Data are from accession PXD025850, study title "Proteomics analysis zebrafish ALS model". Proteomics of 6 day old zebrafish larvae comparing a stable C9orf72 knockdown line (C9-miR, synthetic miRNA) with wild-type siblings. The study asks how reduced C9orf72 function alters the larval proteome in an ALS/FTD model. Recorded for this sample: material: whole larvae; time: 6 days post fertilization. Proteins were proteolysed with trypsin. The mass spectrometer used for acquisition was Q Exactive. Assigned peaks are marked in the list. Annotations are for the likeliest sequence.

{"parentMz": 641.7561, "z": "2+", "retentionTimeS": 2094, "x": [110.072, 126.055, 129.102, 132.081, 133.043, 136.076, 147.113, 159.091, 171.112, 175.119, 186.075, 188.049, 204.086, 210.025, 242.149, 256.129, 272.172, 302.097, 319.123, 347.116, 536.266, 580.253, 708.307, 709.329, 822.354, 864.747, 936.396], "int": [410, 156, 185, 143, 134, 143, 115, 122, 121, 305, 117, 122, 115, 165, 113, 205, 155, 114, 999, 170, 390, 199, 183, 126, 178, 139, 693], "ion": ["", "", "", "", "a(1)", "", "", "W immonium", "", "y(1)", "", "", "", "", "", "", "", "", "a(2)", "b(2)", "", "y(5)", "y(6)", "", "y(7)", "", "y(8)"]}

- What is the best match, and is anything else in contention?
  C(+57.02)WNNQGC(+57.02)STR
Reliability: high
Other candidates: none

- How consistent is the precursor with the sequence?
  The calculated m/z equals 641.7562; accordingly, the error equals -0.2 ppm.

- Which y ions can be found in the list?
  y1, y5, y6, y7 and y8.

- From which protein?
  Uncharacterized protein isoform X1 (si:dkey-241l7.5, A0AB32TAH2), residues 136 to 145 (other genes whose proteins hold it: 2).

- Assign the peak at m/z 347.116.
  For m/z 347.116, the assignment is b(2): the first 2 residues (CW), charge 1+.